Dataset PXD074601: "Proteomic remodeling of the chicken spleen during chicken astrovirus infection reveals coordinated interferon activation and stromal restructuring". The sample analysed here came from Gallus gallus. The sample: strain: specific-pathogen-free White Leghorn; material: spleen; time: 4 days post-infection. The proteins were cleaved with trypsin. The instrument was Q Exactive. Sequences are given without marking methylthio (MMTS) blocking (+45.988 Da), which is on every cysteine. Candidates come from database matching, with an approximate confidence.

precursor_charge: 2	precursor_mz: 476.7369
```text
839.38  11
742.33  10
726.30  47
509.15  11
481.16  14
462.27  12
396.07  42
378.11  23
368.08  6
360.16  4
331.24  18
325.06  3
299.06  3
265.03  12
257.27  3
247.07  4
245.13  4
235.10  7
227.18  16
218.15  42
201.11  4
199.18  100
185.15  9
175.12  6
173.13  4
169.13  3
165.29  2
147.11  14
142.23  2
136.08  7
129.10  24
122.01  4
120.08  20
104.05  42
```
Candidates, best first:
- LLCDMIAK - 0.99
Mods: only the fixed ones | Molecular formula: C40H73N9O11S3 | Cleavages seen: 6 of 7
Fragment ions: 104.05 M immonium | 129.10 y(1)-H2O | 147.11 y(1) | 199.18 a(2) | 218.15 y(2) | 227.18 b(2) | 245.13 MI internal | 247.07 DM internal | 265.03 CD internal | 331.24 y(3) | 360.16 DMI internal | 396.07 CDM internal | 462.27 y(4) | 509.15 LCDM internal | 726.30 y(6) | 839.38 y(7)